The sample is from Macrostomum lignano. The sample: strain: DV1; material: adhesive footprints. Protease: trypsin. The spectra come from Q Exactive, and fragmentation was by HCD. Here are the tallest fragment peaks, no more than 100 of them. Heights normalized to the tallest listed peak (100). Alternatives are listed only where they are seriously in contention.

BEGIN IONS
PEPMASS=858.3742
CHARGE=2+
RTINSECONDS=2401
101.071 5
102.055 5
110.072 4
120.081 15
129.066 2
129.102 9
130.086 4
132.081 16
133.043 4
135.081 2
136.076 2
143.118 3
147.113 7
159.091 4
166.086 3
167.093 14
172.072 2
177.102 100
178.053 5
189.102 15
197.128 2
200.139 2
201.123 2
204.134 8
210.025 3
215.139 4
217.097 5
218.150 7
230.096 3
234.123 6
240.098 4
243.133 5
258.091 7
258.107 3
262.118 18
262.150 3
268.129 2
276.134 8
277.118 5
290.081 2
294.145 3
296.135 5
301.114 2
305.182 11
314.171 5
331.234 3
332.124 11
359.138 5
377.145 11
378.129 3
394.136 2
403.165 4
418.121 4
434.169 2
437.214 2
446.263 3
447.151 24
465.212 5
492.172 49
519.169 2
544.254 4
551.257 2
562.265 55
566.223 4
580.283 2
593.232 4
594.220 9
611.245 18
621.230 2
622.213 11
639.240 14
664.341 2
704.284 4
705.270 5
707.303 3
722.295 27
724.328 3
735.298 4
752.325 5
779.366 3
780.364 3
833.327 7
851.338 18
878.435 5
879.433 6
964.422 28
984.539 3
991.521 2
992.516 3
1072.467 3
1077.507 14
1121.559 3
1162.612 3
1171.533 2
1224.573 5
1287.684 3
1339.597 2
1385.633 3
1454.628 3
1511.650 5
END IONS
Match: (+57.02)-FGDDFLLEC(+57.02)PC(+57.02)TGK
Posterior probability: 85%
Could also be: another sequence or form 15%
Formula: C74H110N18O25S2 | Mass error: +0.4 ppm | Backbone bonds with an ion: 13 of 13 | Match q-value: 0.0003 | Residues the ladder does not order: none
Identified fragments: 147.113 y1, 204.134 y2, 305.182 y3, 465.212 y4, 562.265 y5, 722.295 y6, 851.338 y7, 964.422 y8, 1077.507 y9, 1224.573 y10, 1339.597 y11, 1454.628 y12, 1511.650 y13, 262.118 b2, 377.145 b3, 492.172 b4, 639.240 b5, 752.325 b6, 129.102 y1-H2O, 130.086 y1-NH3, 544.254 y5-H2O, 704.284 y6-H2O, 705.270 y6-NH3, 833.327 y7-H2O, 359.138 b3-H2O, 621.230 b5-H2O, 177.102 a1, 234.123 a2, 611.245 a5, 724.328 a6, 215.139 int(LE-CO), 230.096 int(C(+57.02)P-CO), 243.133 int(LE), 258.091 int(C(+57.02)P), 290.081 int(EC(+57.02)), 378.129 int(DDF), 403.165 int(LEC(+57.02)), 418.121 int(C(+57.02)PC(+57.02)), 519.169 int(C(+57.02)PC(+57.02)T), 102.055 Imm-E, 120.081 Imm-F, 133.043 Imm-C(cam)